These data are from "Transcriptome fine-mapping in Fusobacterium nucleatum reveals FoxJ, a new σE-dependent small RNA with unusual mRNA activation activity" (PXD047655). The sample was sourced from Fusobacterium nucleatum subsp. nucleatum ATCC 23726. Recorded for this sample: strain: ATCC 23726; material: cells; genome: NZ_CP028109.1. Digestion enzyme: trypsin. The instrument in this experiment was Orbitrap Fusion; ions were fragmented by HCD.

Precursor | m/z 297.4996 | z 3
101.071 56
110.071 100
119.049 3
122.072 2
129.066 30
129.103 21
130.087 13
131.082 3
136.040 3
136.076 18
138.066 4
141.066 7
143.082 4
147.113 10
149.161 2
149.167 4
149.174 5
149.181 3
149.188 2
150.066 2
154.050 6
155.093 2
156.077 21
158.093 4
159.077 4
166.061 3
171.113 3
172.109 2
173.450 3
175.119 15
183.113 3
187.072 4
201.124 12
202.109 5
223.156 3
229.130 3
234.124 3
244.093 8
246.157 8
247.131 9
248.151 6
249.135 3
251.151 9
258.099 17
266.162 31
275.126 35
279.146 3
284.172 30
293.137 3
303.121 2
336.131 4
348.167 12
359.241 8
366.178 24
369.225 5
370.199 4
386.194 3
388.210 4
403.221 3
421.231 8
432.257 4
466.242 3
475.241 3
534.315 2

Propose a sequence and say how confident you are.
IGADLHHK
Match confidence: confident, 99%
Also possible: none close

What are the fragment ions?
147.113 -> y1, 284.172 -> y2, 421.231 -> y3, 534.315 -> y4, 171.113 -> b2, 129.103 -> y1-H2O, 130.087 -> y1-NH3, 266.162 -> y2-H2O, 403.221 -> y3-H2O, 244.093 -> int(GAD), 366.178 -> int(DLH), 388.210 -> int(LHH), 110.071 -> Imm-H

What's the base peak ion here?
m/z 110.071, ion Imm-H, the immonium ion of histidine.

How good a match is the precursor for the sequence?
With a calculated m/z of 297.4996, the error comes to 0.0 ppm.

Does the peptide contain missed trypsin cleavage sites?
None were missed.